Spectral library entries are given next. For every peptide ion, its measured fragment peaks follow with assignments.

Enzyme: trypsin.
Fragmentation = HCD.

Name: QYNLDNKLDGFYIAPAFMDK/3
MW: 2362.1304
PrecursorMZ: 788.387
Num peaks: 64
110.072 26
115.051 9
120.081 93 imm. F
129.103 57 y1-H2O
130.066 9
130.087 26 y1-NH3
136.076 100 imm. Y
141.103 11 internal-AP-CO
143.118 8
147.113 47 y1
155.082 13
159.092 35
169.098 17 internal-AP
172.072 8
173.129 13
175.120 38
183.150 12
185.093 11
187.145 17
199.181 8
200.140 10
201.124 14
211.145 9
213.087 9
215.140 16
226.120 9
229.093 10
240.134 8 internal-APA
243.136 8
246.125 9
247.108 21
249.161 10
262.143 14 y2
264.135 25 a2
292.130 9 b2
316.169 15 internal-PAF
354.675 8 y6²⁺
358.152 8
389.147 19 b3-NH3
393.182 15 y3
414.273 40
490.266 15
515.212 8
540.249 15 y4
562.232 13 internal-PAFMD
611.284 11 y5
617.267 8 b5-NH3
627.323 10
628.300 8
708.344 70 y6
710.342 11
726.270 8
779.380 47 y7
791.384 12
892.464 19 y8
896.449 11
905.412 13
1020.441 13
1055.532 12 y9
1056.519 11
1108.526 11
1109.009 8 b19²⁺
1133.533 9
1144.534 9 b10-NH3
Estimated probability: 0.99

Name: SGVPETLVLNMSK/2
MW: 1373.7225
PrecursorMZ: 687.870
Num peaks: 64
110.072 20
120.081 62
129.103 53 y1-H2O
130.066 10
130.087 23 y1-NH3
136.076 46
143.118 14
144.081 8
145.061 16 b2
147.113 46 y1
159.093 17
171.114 12
175.120 40
183.150 19
185.093 8
185.166 16
197.129 10
199.108 86
201.124 9
207.114 42
211.145 11
212.104 18
213.160 9
215.139 20
216.137 9 a3
226.465 9
227.104 100
228.136 9
234.146 23 y2
235.109 15
243.136 9
244.131 16 b3
244.167 13
310.142 12 internal-PET-H2O
327.204 9 internal-VLN
328.152 39 internal-PET
350.137 10
365.184 12 y3
375.168 10
413.241 8
416.258 10
423.227 11
441.237 22 internal-PETL
479.231 31 y4
512.310 11
540.306 17 internal-PETLV
541.290 12
557.305 20 y10-H2O²⁺
566.311 49 y10²⁺
592.314 50 y5
625.369 10
653.385 8 internal-PETLVL
672.372 11
691.384 42 y6
749.417 12
750.409 8
767.431 8
804.469 31 y7
898.470 8
905.517 77 y8
1016.544 10 y9-H2O
1034.558 39 y9
1131.606 58 y10
1140.547 8
Estimated probability: 0.99

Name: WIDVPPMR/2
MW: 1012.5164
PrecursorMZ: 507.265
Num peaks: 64
110.072 14
120.081 70
129.067 13
129.103 25
130.066 12
132.082 15
136.076 64
147.113 25
159.092 65 imm. W
169.134 52
170.061 27
171.113 31
171.150 30
175.120 55 y1
183.150 20
187.088 15
197.129 36
199.109 19
199.145 22
200.144 21
204.136 16
211.145 11
215.140 21
216.099 88
218.152 13
223.109 22
233.166 22
243.109 12
251.103 18
255.149 47
272.176 74 a2
275.172 12
283.145 11
284.161 16
291.195 16
310.214 16
317.219 27
329.184 27
346.179 19
398.173 19
415.197 17 b3
456.804 12
458.243 13
483.243 17 y4-NH3
500.268 77 y4
513.341 30
555.364 100
581.379 87
589.293 54
599.337 68 y5
600.412 22
639.330 14
652.414 28
686.404 26
702.421 17
713.492 18
714.363 66 y6
757.462 12
765.504 15
799.489 25
814.538 23
815.512 24
827.454 24 y7
852.535 13
Estimated probability: 0.99

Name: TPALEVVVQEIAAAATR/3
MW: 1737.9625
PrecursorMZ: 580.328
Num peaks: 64
110.072 12
115.088 11
120.081 85
129.067 10
129.103 34
130.087 12
136.076 36
143.119 9
147.113 19
155.083 10
157.134 7
159.093 13
169.098 7
169.135 9
173.130 7
175.120 38 y1
183.151 7
185.094 9
185.131 8
185.165 15
197.129 11
199.182 8
201.126 13
211.146 7
213.161 11
214.120 8 internal-AAA
215.142 15
219.150 8
233.165 17
240.099 16
241.084 7
243.136 11
254.152 13
256.131 17
258.110 16
259.142 9 y2-NH3
276.168 6 y2
277.121 6
282.183 8 internal-PAL
310.217 7
330.178 7 y3-NH3
339.242 9
341.221 8
347.205 11 y3
367.238 12
369.215 17
381.253 9
418.243 30 y4
438.309 8
440.292 8
466.308 17
468.285 35
480.320 11
489.280 59 y5
513.358 13
560.318 100 y6
567.354 35
673.403 39 y7
680.439 18
802.445 25 y8
809.489 11
930.497 7 y9
937.540 10 b9
1066.592 11 b10
Estimated probability: 0.99

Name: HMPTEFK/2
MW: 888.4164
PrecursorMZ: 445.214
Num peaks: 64
110.072 94 imm. H
112.087 10
115.087 5
116.071 4
120.081 33 imm. F
126.092 4
129.103 71 y1-H2O
130.087 30 y1-NH3
136.076 19
138.067 7
147.113 43 y1
148.088 5
157.134 7
158.093 5
171.113 6
173.129 5
175.120 37
176.082 4
181.097 7
185.129 4
186.089 4
193.109 76
199.108 7
199.181 4
201.124 8
219.089 5
236.115 4
241.112 16 a2
258.147 4
260.198 7
269.108 50 b2
278.665 5
287.178 62
294.183 21 y2
301.189 5
304.164 6
310.141 10 internal-PTE-H2O
322.190 4
328.152 17 internal-PTE
330.697 5
331.203 5
360.199 4
368.710 100
388.701 4
403.224 4
405.215 8 y3-H2O
414.701 9
417.250 9
418.286 16
423.225 6 y3
423.707 4
447.217 6
459.261 5
471.165 4
475.220 7 internal-PTEF
524.271 6 y4
562.297 4
563.336 4
596.250 6 b5
603.315 4 y5-H2O
621.326 29 y5
629.357 13
752.368 8 y6
778.396 5
Estimated probability: 0.99

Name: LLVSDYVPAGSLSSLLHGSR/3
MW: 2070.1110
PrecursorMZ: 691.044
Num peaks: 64
110.072 20 imm. H
120.081 87
129.103 28
130.087 9
136.076 100 imm. Y
141.103 12
143.119 12
147.114 15
169.098 13
171.114 8
175.120 29 y1
183.150 17
185.165 15
197.129 12
199.181 56 a2
201.124 16
207.114 11
211.145 19
215.140 34
219.150 10
225.125 9
226.121 7 internal-PAG
227.176 60 b2
229.119 17
233.166 12
235.110 8
243.135 25
259.092 9
278.621 11
283.145 38
300.156 13
302.135 10 internal-VSD
311.139 16
313.150 9 internal-PAGS
319.176 9 y3
328.152 12
358.162 18
366.131 27 internal-SDY
425.266 8
437.205 11
456.234 11 y4
465.197 13 internal-VSDY
569.321 8 y5
632.344 8 y13-H2O²⁺
639.307 8
641.350 60 y13²⁺
693.372 9
752.387 11
769.432 10 y7
770.398 10
771.920 8
799.391 27
799.890 37
856.466 22 y8
865.412 13
885.399 16
929.933 12
969.545 8 y9
1089.500 18
1113.604 19 y11
1184.641 11 y12
1190.548 21
1281.695 69 y13
1303.660 9
Estimated probability: 0.99